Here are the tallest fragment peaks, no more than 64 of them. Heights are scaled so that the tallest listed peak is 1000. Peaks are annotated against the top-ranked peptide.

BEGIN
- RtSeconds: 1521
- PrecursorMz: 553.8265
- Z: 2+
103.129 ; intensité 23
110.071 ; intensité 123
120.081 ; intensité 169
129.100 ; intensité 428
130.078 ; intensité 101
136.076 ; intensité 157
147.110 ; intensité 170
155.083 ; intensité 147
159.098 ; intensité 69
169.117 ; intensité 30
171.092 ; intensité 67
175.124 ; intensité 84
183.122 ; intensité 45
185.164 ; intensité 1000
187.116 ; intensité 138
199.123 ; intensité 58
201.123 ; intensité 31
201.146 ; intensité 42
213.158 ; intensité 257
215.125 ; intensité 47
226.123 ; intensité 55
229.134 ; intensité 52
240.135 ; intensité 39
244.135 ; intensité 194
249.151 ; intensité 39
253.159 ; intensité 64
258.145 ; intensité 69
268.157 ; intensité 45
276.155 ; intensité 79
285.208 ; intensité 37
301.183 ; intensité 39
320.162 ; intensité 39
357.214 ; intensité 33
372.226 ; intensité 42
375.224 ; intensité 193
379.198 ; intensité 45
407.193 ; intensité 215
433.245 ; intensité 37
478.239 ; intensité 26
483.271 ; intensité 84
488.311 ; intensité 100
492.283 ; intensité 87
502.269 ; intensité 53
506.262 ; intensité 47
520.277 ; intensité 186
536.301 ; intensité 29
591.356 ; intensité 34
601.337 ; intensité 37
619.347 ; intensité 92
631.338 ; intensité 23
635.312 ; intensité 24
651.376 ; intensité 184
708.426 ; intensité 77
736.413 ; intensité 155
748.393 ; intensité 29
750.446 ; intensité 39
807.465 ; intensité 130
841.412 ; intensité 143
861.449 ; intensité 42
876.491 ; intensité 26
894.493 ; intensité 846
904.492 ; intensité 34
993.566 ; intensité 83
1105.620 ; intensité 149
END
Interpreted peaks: [(136.08, "imm. Y"), (147.11, "y1"), (185.16, "a2"), (213.16, "b2"), (258.15, "y2-H2O"), (276.16, "y2"), (320.16, "int(GVY)"), (357.21, "b4"), (375.22, "y3"), (407.19, "int(SGVY)"), (433.25, "int(GVYI)"), (488.31, "y4"), (591.36, "a6"), (601.34, "b6-H2O"), (619.35, "b6"), (651.38, "y5"), (750.45, "y6"), (807.47, "y7"), (876.49, "y8-H2O"), (894.49, "y8"), (993.57, "y9")]
Ranking:
1. LVSGVYIVEK: near certain, 99%
PTMs: none
Share of listed intensity explained: 53%
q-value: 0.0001
Neutral mass: 1105.638 Da
Stretches of unproven order: none

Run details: Proteins were digested with trypsin.